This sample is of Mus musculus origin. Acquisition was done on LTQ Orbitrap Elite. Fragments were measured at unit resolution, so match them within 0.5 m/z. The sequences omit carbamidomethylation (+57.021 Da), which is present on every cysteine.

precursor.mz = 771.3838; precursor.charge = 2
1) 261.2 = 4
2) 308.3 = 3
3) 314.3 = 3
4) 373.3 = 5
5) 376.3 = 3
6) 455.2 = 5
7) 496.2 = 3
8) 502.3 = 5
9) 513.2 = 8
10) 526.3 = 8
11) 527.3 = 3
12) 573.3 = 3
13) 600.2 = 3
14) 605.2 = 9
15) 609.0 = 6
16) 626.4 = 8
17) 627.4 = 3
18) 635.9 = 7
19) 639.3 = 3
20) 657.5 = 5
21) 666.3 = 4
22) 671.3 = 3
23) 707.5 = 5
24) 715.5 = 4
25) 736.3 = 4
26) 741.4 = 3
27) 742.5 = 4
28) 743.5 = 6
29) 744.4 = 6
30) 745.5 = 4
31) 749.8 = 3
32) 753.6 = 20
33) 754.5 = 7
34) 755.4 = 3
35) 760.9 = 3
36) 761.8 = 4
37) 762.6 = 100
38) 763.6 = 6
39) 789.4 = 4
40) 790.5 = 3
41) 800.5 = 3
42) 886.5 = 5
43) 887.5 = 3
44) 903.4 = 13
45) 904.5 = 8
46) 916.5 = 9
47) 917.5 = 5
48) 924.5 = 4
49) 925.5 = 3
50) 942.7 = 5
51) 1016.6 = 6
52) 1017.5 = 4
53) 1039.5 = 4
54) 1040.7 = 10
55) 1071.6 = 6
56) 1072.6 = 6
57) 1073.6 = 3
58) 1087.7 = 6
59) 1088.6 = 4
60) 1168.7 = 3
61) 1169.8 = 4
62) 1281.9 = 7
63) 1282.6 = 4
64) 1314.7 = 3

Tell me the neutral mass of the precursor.
1540.753 Da = 2 × (m/z − 1.00728).

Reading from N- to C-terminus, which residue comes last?
It is lysine (K).

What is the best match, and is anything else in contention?
(-17.03)-QTLEALNYLHDNK - secure

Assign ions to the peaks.
261.2 y2+; 308.3 b3-H2O+; 376.3 y3+; 455.2 b4+; 496.2 y4-NH3+; 513.2 y4+; 526.3 b5+; 527.3 b5+ iso1; 626.4 y5+; 627.4 y5+ iso1; 639.3 b6+; 753.6 b7+; 754.5 b7+ iso1; 762.6 prec-H2O++; 789.4 y6+; 886.5 y7-NH3+; 887.5 y7-NH3+ iso1; 903.4 y7+; 904.5 y7+ iso1; 916.5 b8+; 917.5 b8+ iso1; 1016.6 y8+; 1017.5 y8+ iso1; 1087.7 y9+; 1088.6 y9+ iso1

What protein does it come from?
STE20-like serine/threonine-protein kinase (Slk, O54988), residues 138 to 150.

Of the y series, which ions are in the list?
y2, y3, y4, y5, y6, y7, y8 and y9.

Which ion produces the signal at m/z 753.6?
That peak, m/z 753.6, is b7+: the first 7 residues (QTLEALN), charge 1+.

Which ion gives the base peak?
That's prec-H2O++ at m/z 762.6, in other words the whole peptide after loss of water.